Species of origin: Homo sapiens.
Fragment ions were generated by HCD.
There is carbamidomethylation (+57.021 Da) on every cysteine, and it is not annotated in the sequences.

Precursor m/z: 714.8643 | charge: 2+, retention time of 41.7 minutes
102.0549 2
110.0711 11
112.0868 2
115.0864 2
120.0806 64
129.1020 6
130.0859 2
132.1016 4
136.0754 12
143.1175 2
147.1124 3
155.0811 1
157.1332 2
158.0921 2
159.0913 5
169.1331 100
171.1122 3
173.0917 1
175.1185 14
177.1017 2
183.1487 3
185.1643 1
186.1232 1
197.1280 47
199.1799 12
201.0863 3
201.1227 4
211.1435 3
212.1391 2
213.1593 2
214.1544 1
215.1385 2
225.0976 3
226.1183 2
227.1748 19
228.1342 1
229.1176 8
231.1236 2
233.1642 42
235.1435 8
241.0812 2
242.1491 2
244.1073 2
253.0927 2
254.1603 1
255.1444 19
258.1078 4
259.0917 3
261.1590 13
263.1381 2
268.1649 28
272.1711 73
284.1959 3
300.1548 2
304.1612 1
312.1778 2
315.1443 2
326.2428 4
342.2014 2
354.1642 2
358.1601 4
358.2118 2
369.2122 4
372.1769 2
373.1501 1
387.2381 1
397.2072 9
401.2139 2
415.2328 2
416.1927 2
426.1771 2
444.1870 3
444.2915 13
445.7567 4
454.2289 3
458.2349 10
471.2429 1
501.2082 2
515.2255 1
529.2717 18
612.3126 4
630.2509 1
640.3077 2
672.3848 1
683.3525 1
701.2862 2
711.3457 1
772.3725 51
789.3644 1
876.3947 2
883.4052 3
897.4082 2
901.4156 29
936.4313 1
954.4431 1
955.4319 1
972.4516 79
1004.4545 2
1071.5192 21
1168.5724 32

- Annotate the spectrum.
  Imm-E (102.0549) | Imm-R-NH3 (112.0868) | Imm-F (120.0806) | int(VA-CO) (143.1175) | y1-NH3 (158.0921) | Imm-W (159.0913) | int(PV-CO) (169.1331) | int(VA) (171.1122) | int(AE-CO) (173.0917) | y1 (175.1185) | int(LP-CO) (183.1487) | int(PV) (197.1280) | int(AE) (201.0863) | int(LP) (211.1435) | a2 (233.1642) | int(GW) (244.1073) | y2-H2O (254.1603) | y2-NH3 (255.1444) | int(AEG) (258.1078) | b2 (261.1590) | int(PVA) (268.1649) | y2 (272.1711) | int(VAE) (300.1548) | int(GWA) (315.1443) | b3 (358.2118) | int(EGW) (373.1501) | int(PVAE) (397.2072) | y3 (401.2139) | int(AEGW) (444.1870) | int(PVAEG) (454.2289) | y4 (458.2349) | y5 (529.2717) | int(PVAEGW) (640.3077) | y7 (772.3725) | y8-H2O (883.4052) | y8 (901.4156) | y9-H2O (954.4431) | y9-NH3 (955.4319) | y9 (972.4516) | y10 (1071.5192) | y11 (1168.5724)

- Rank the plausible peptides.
  FLPVAEGWAGEPR [99%]

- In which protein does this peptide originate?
  Unconventional myosin-XVIIIa (MYO18A, Q92614), residues 1047 to 1059.

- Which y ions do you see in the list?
  y1, y2, y3, y4, y5, y7, y8, y9, y10 and y11.

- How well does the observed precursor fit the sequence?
  Taking 714.8672 as the calculated m/z, the error equals -4.0 ppm.